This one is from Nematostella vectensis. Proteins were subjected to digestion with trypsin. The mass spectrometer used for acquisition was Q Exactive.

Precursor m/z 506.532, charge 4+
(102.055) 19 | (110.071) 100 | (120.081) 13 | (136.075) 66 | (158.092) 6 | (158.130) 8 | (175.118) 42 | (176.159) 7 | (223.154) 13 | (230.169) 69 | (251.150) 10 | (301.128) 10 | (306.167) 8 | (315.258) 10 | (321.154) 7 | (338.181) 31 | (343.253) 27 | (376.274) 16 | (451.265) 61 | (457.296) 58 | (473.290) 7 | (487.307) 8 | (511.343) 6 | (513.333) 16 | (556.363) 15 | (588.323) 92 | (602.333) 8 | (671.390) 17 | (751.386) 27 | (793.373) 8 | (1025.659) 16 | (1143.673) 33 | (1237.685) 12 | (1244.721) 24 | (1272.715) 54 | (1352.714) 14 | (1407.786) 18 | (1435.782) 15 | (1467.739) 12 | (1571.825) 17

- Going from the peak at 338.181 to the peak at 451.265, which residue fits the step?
  The gap comes to 113.084. The residue that fits is leucine or isoleucine (L/I), residue mass 113.084.

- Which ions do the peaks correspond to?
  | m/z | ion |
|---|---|
| 175.12 | y(1) |
| 338.18 | y(2) |
| 451.27 | y(3) |
| 588.32 | y(4) |
| 751.39 | y(5) |
| 1237.69 | y(7) |
| 1352.71 | y(8) |
| 1467.74 | y(9) |
| 343.25 | b(1) |
| 457.30 | b(2) |
| 556.36 | b(3) |
| 671.39 | b(4) |
| 1143.67 | b(6) |
| 1272.72 | b(7) |
| 1435.78 | b(8) |
| 158.09 | y(1)-NH3 |
| 321.15 | y(2)-NH3 |
| 315.26 | a(1) |
| 1244.72 | a(7) |
| 1407.79 | a(8) |
| 223.15 | int HI-CO |
| 251.15 | int HI |
| 301.13 | int YH |
| 473.29 | int DK[TMT6plex] |
| 487.31 | int K[TMT6plex]E |
| 602.33 | int DK[TMT6plex]E |
| 102.06 | imm. E |
| 110.07 | imm. H |
| 136.08 | imm. Y |
| 230.17 | whole tag |

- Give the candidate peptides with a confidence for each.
  [TMT6plex]-INVDDK[TMT6plex]EYHIYR [very strong]